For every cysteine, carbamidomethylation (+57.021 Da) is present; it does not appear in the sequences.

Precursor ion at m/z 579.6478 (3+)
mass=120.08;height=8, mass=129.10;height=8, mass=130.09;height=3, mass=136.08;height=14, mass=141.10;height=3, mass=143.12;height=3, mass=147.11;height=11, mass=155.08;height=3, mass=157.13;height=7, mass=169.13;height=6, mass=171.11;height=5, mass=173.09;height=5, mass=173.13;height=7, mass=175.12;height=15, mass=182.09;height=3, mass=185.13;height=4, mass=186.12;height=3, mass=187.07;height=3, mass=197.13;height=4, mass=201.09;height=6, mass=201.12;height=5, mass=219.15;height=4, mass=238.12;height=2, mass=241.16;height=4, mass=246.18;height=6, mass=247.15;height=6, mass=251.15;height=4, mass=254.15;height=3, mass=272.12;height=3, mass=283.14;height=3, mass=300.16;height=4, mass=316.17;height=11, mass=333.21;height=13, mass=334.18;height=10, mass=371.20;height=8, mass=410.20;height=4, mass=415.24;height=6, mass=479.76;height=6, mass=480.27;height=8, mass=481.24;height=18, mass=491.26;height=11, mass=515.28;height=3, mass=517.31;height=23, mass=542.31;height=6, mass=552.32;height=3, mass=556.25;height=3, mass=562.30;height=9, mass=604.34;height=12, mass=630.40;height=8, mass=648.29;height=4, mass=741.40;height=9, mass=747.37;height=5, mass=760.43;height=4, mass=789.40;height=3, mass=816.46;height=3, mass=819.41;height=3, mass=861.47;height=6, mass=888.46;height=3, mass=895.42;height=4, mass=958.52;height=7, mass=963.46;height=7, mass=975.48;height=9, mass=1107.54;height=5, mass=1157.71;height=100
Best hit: AGTVHLGPTSGEIGTALR
ID confidence: low
Ion assignments: 175.12 -> y1; 517.31 -> y5; 630.40 -> y6; 816.46 -> y8; 1107.54 -> b12

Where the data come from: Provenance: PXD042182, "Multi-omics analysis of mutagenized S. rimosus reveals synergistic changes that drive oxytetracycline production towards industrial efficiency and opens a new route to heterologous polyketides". Source organism: Streptomyces rimosus subsp. rimosus. Recorded for this sample: material: cells. Peptides were generated by digestion with trypsin. The peptides were measured on Q Exactive HF. Where isotope peaks gave a fragment's charge, it was converted to its singly charged m/z.